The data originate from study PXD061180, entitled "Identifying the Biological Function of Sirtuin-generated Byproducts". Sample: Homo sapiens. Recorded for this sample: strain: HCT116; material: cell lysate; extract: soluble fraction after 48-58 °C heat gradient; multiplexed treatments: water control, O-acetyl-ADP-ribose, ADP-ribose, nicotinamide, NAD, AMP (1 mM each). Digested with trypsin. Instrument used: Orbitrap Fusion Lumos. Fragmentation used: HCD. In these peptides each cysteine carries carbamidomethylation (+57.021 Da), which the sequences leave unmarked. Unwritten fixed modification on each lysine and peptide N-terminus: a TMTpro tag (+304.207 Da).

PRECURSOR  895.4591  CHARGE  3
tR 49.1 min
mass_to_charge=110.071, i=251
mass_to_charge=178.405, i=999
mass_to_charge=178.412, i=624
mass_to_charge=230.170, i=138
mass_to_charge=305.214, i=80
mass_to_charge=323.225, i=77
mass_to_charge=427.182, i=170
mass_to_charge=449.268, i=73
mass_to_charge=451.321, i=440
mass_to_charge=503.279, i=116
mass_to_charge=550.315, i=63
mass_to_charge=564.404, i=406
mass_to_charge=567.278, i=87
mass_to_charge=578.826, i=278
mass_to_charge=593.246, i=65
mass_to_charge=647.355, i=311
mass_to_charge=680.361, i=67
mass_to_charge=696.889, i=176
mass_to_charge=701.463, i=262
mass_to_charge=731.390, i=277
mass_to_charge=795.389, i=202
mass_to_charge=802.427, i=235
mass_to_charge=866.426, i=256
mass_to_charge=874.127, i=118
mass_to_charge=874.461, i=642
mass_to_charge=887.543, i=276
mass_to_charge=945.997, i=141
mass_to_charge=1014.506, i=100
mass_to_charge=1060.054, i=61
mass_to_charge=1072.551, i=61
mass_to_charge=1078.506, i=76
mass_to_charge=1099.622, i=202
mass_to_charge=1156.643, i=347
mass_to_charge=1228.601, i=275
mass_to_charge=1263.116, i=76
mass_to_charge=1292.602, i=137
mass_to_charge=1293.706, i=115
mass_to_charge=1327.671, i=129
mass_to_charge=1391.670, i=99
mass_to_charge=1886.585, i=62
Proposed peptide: M(ox)DIDAPDVDVHGPDWHLK, 99%
Formula: C107[13C]14H184N26[15N]4O36S | Theoretical neutral mass: 2683.3561 Da | Error: -0.2 ppm | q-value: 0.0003 | Source protein: Neuroblast differentiation-associated protein AHNAK (AHNAK, Q09666) | Species: Homo sapiens
Assigned peaks:
451.321	y1
564.404	y2
1156.643	y7
647.355	y8++
578.826	y7++
731.390	b4-CH4SO
887.543	y4
1228.601	b9-CH4SO
701.463	y3
866.426	b5
110.071	imm H
802.427	b5-CH4SO
1099.622	y6
795.389	b4
696.889	y9++
427.182	internal PDVD
1292.602	b9
1327.671	b10-CH4SO
874.127	precursor-CH4SO+++
503.279	b2-CH4SO
1293.706	y8
1014.506	b7-CH4SO
1391.670	b10
567.278	b2
305.214	cleaved tag
1078.506	b7
680.361	b3
550.315	y6++